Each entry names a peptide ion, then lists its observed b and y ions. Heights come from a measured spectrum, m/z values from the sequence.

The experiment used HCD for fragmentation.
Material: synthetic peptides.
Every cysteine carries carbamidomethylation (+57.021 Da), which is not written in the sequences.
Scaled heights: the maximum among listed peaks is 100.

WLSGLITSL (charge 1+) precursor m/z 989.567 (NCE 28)
picco 219.134 int. 3 (y2)
picco 300.171 int. 20 (b2)
picco 320.182 int. 13 (y3)
picco 387.203 int. 12 (b3)
picco 433.266 int. 6 (y4)
picco 444.224 int. 37 (b4)
picco 557.308 int. 100 (b5)
picco 603.371 int. 3 (y6)
picco 670.392 int. 58 (b6)
picco 690.403 int. 9 (y7)
picco 771.440 int. 17 (b7)
picco 858.472 int. 8 (b8)

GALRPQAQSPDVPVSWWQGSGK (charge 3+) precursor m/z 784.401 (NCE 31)
picco 129.066 int. 2 (b2)
picco 147.113 int. 6 (y1)
picco 204.134 int. 6 (y2)
picco 242.150 int. 2 (b3)
picco 291.166 int. 5 (y3)
picco 347.703 int. 5 (b7^2)
picco 348.188 int. 24 (y4)
picco 398.251 int. 19 (b4)
picco 411.733 int. 9 (b8^2)
picco 455.249 int. 21 (b9^2)
picco 476.246 int. 17 (y5)
picco 503.775 int. 3 (b10^2)
picco 561.289 int. 9 (b11^2)
picco 566.283 int. 45 (y10^2)
picco 610.823 int. 14 (b12^2)
picco 615.817 int. 4 (y11^2)
picco 623.362 int. 12 (b6)
picco 659.349 int. 4 (b13^2)
picco 662.326 int. 34 (y6)
picco 694.399 int. 16 (b7)
picco 708.883 int. 2 (b14^2)
picco 721.857 int. 3 (y13^2)
picco 752.399 int. 3 (b15^2)
picco 822.458 int. 40 (b8)
picco 848.405 int. 20 (y7)
picco 909.490 int. 54 (b9)
picco 935.437 int. 67 (y8)
picco 1034.505 int. 17 (y9)
picco 1121.570 int. 81 (b11)
picco 1131.558 int. 100 (y10)
picco 1220.638 int. 42 (b12)
picco 1230.627 int. 5 (y11)
picco 1442.706 int. 7 (y13)
picco 1529.738 int. 2 (y14)

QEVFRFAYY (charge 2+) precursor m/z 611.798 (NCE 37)
picco 182.081 int. 83 (y1)
picco 258.108 int. 29 (b2)
picco 330.677 int. 1 (b5^2)
picco 345.145 int. 43 (y2)
picco 357.177 int. 8 (b3)
picco 439.730 int. 5 (b7^2)
picco 504.245 int. 1 (b4)
picco 521.261 int. 30 (b8^2)
picco 563.250 int. 1 (y4)
picco 660.346 int. 12 (b5)
picco 719.351 int. 29 (y5)
picco 807.415 int. 8 (b6)
picco 866.420 int. 76 (y6)
picco 878.452 int. 17 (b7)
picco 965.488 int. 100 (y7)
picco 1041.515 int. 5 (b8)
picco 1094.531 int. 25 (y8)

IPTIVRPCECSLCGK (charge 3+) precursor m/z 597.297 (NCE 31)
picco 147.113 int. 4 (y1)
picco 204.134 int. 5 (y2)
picco 211.144 int. 5 (b2)
picco 312.192 int. 2 (b3)
picco 364.165 int. 10 (y3)
picco 477.249 int. 1 (y4)
picco 555.722 int. 1 (y9^2)
picco 564.281 int. 3 (y5)
picco 633.773 int. 5 (y10^2)
picco 657.321 int. 1 (b11^2)
picco 683.307 int. 33 (y11^2)
picco 724.312 int. 3 (y6)
picco 739.849 int. 55 (y12^2)
picco 790.373 int. 100 (y13^2)
picco 838.899 int. 54 (y14^2)
picco 853.354 int. 1 (y7)
picco 1110.438 int. 4 (y9)
picco 1313.634 int. 3 (b11)

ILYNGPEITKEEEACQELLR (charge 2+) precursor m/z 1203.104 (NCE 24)
picco 175.119 int. 32 (y1)
picco 401.287 int. 22 (y3)
picco 504.282 int. 12 (b4)
picco 658.388 int. 11 (y5)
picco 787.398 int. 13 (b7)
picco 818.419 int. 19 (y6)
picco 889.456 int. 27 (y7)
picco 900.483 int. 19 (b8)
picco 922.957 int. 28 (y15^2)
picco 951.467 int. 46 (y16^2)
picco 1001.530 int. 8 (b9)
picco 1008.489 int. 53 (y17^2)
picco 1018.499 int. 16 (y8)
picco 1090.020 int. 100 (y18^2)
picco 1129.625 int. 10 (b10)
picco 1146.562 int. 24 (y19^2)
picco 1147.541 int. 24 (y9)
picco 1258.668 int. 12 (b11)
picco 1276.584 int. 28 (y10)
picco 1387.710 int. 20 (b12)
picco 1404.679 int. 28 (y11)
picco 1505.726 int. 61 (y12)
picco 1516.753 int. 14 (b13)
picco 1618.811 int. 20 (y13)
picco 1901.927 int. 10 (y16)

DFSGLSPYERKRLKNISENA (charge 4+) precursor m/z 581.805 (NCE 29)
picco 204.098 int. 7 (y2)
picco 263.103 int. 22 (b2)
picco 333.140 int. 1 (y3)
picco 350.135 int. 3 (b3)
picco 420.173 int. 1 (y4)
picco 573.316 int. 10 (y14^3)
picco 602.327 int. 8 (y15^3)
picco 635.683 int. 1 (b16^3)
picco 640.022 int. 6 (y16^3)
picco 659.029 int. 37 (y17^3)
picco 664.694 int. 3 (b17^3)
picco 664.891 int. 2 (y11^2)
picco 688.039 int. 100 (y18^3)
picco 859.471 int. 7 (y14^2)
picco 902.987 int. 5 (y15^2)
picco 988.040 int. 2 (y17^2)

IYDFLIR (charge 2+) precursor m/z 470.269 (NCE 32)
picco 175.119 int. 24 (y1)
picco 277.155 int. 5 (b2)
picco 288.203 int. 10 (y2)
picco 392.182 int. 6 (b3)
picco 401.287 int. 7 (y3)
picco 539.250 int. 4 (b4)
picco 548.355 int. 50 (y4)
picco 663.382 int. 100 (y5)
picco 826.446 int. 71 (y6)

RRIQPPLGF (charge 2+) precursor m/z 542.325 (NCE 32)
picco 166.086 int. 22 (y1)
picco 223.108 int. 26 (y2)
picco 277.680 int. 3 (b4^2)
picco 313.210 int. 5 (b2)
picco 326.206 int. 13 (b5^2)
picco 336.192 int. 2 (y3)
picco 374.732 int. 23 (b6^2)
picco 426.294 int. 5 (b3)
picco 431.275 int. 33 (b7^2)
picco 433.245 int. 14 (y4)
picco 459.785 int. 27 (b8^2)
picco 530.297 int. 100 (y5)
picco 554.352 int. 35 (b4)
picco 651.405 int. 2 (b5)
picco 861.542 int. 2 (b7)
picco 918.563 int. 3 (b8)
picco 927.541 int. 1 (y8)

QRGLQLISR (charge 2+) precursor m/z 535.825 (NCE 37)
picco 175.119 int. 86 (y1)
picco 262.151 int. 34 (y2)
picco 285.167 int. 21 (b2)
picco 292.169 int. 19 (b5^2)
picco 342.188 int. 3 (b3)
picco 348.711 int. 8 (b6^2)
picco 375.235 int. 28 (y3)
picco 448.769 int. 1 (b8^2)
picco 455.272 int. 10 (b4)
picco 471.796 int. 13 (y8^2)
picco 488.319 int. 38 (y4)
picco 583.331 int. 43 (b5)
picco 616.378 int. 34 (y5)
picco 696.415 int. 65 (b6)
picco 729.462 int. 13 (y6)
picco 786.483 int. 100 (y7)
picco 809.499 int. 22 (b7)
picco 896.531 int. 17 (b8)

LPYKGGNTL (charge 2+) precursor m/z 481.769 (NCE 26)
picco 132.102 int. 6 (y1)
picco 211.144 int. 6 (b2)
picco 233.150 int. 4 (y2)
picco 374.207 int. 1 (b3)
picco 376.701 int. 1 (y7^2)
picco 416.222 int. 12 (b8^2)
picco 425.227 int. 100 (y8^2)
picco 461.235 int. 1 (y5)
picco 502.302 int. 1 (b4)
picco 589.330 int. 5 (y6)
picco 616.345 int. 1 (b6)
picco 730.388 int. 4 (b7)
picco 752.394 int. 24 (y7)
picco 831.436 int. 9 (b8)
picco 849.446 int. 32 (y8)